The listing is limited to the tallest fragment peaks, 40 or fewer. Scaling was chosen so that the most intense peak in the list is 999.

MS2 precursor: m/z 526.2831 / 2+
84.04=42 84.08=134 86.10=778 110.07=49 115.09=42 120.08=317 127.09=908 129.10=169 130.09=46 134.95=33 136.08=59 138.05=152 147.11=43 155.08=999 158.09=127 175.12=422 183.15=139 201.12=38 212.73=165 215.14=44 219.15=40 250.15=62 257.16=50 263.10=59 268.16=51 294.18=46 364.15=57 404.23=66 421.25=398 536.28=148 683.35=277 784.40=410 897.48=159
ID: GPLTFDFVR 0.99
Chemical formula: C50H74N12O13; Calculated mass: 1050.5498 Da; Cleavages seen: 6 of 8; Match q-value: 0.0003; Protein match: Zinc-ribbon domain-containing protein (SAMN04488557_3180, A0A1I7NS83); Protein positions: 140-148; Order taken from the database: G1-P2, F7-V8
Peak annotations: 175.12 is y1; 421.25 is y3; 536.28 is y4; 683.35 is y5; 784.40 is y6; 897.48 is y7; 155.08 is b2; 268.16 is b3; 158.09 is y1-NH3; 257.16 is y2-NH3; 404.23 is y3-NH3; 250.15 is b3-H2O; 127.09 is a2; 215.14 is LT internal; 263.10 is FD internal; 364.15 is TFD internal; 86.10 is imm L/I; 120.08 is imm F

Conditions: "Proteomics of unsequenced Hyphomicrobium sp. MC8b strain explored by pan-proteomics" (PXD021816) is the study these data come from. Sample organism: Hyphomicrobium sp. MC8b. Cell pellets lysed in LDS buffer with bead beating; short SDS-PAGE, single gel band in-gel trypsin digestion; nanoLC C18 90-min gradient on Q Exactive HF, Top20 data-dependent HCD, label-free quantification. Sample conditions: strain: MC8b; material: cells; medium: mineral minimal medium; time: exponential phase; genome: PRJEB40967. Enzymatic digestion was performed using trypsin. The peptides were measured on Q Exactive HF.